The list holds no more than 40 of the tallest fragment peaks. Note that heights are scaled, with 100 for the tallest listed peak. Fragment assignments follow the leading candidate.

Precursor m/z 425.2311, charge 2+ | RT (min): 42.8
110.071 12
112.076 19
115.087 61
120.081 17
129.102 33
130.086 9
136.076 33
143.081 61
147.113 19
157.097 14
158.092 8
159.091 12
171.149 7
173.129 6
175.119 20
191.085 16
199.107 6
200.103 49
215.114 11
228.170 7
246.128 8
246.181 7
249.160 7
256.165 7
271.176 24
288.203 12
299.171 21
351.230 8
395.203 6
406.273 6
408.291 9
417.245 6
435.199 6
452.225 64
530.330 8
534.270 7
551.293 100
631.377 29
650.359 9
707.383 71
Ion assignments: 175.119 = y1, 395.203 = y3, 452.225 = y4, 551.293 = y5, 650.359 = y6, 707.383 = y7, 143.081 = b1, 200.103 = b2, 299.171 = b3, 158.092 = y1-NH3, 215.114 = y2-NH3, 435.199 = y4-NH3, 534.270 = y5-NH3, 115.087 = a1, 271.176 = a3, 129.102 = GV-CO internal, 157.097 = GV internal, 256.165 = GVV internal, 136.076 = Imm-Y
ID: [Carbamyl]-VGVVGYGR (prob. 99%)
PTMs: carbamylation on the N-terminus | Precursor mass error: -3.3 ppm | Explained intensity: 72% | Bonds covered: 6 of 7

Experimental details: This one is from Homo sapiens. Sample details: material: liver tissue; method: LC-MS/MS, Q Exactive HF. The proteins underwent trypsin digestion. Fragmentation was carried out by HCD.